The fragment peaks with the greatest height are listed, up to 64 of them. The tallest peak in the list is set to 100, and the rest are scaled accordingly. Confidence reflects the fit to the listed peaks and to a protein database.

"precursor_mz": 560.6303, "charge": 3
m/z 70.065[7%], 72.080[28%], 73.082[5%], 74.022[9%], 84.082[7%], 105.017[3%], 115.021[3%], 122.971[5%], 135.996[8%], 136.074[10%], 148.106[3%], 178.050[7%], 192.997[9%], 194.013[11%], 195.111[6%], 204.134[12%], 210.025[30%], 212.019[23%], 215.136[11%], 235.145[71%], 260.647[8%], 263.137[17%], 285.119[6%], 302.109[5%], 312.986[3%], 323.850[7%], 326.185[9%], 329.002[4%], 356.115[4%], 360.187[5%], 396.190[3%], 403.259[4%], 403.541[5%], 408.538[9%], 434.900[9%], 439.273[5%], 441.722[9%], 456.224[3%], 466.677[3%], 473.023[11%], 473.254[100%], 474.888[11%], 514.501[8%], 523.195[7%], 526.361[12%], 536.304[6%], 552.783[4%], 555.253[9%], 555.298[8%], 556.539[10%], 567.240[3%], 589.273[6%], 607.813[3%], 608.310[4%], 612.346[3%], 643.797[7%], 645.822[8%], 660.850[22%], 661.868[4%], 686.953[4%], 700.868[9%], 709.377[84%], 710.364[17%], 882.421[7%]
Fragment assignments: 70.07 = immonium P | 72.08 = immonium V | 73.08 = immonium V isotope | 84.08 = immonium K-NH3 | 136.07 = immonium Y | 204.13 = y2 | 235.15 = a2 | 263.14 = b2 | 360.19 = b3 | 441.72 = y8 2+ | 456.22 = y4 | 473.25 = y13 3+ | 555.30 = y10 2+ | 660.85 = y12 2+ | 700.87 = y13-NH3 2+ | 709.38 = y13 2+ | 882.42 = y8
Ranking:
* VYPPNKVPSLEHDGK, probability 90%
Modifications: none
Matched intensity: 54%
Cleavages seen: 6 of 14
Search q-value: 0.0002
Source protein: glutathione transferase (L484_005714, W9QWL1)

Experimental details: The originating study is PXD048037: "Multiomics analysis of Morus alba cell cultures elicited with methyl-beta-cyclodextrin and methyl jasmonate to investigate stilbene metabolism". Organism: Morus alba. Sample details: material: suspension culture cells; extract: total protein, phenol extraction, tryptic digest; time: 72 h. Proteolytic enzyme: trypsin. Acquired on 6550 iFunnel Q-TOF LC/MS with CID.